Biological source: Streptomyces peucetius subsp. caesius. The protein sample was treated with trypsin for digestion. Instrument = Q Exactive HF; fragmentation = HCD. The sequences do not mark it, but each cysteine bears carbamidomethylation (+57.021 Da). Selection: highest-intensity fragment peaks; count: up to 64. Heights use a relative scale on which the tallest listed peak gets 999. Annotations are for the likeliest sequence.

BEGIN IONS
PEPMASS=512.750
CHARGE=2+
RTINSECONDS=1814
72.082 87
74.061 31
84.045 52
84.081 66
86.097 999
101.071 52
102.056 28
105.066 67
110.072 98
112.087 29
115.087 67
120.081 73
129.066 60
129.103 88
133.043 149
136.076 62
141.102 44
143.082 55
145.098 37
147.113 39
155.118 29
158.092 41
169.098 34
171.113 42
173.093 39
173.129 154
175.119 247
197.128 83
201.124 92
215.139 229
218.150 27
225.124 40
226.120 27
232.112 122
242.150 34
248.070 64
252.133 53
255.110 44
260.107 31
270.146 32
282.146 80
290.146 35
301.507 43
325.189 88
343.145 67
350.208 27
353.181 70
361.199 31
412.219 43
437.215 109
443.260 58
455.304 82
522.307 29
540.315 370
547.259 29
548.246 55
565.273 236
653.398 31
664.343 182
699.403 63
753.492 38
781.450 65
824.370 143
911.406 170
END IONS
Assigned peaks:
72.082 → Imm-V
84.045 → Imm-Q-NH3
86.097 → Imm-L/I
101.071 → Imm-Q
112.087 → Imm-R-NH3
120.081 → Imm-F
133.043 → Imm-C(cam)
158.092 → y1-NH3
173.129 → a2
175.119 → y1
201.124 → b2
232.112 → CV-CO internal
248.070 → SC internal
260.107 → CV internal
290.146 → y2
343.145 → b3-H2O
437.215 → y3
547.259 → y4-H2O
548.246 → y4-NH3
565.273 → y4
664.343 → y5
824.370 → y6
911.406 → y7
Candidate sequences:
  ISCVQFDR [high]
Mods: only the fixed ones; Chemical formula: C43H69N13O14S; Theoretical neutral mass: 1023.4808 Da; Share of listed intensity explained: 56%; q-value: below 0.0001; Protein match: Uncharacterized protein (OGH68_01515, A0ABY6I3D8); Precursor neutral mass: 1023.485 Da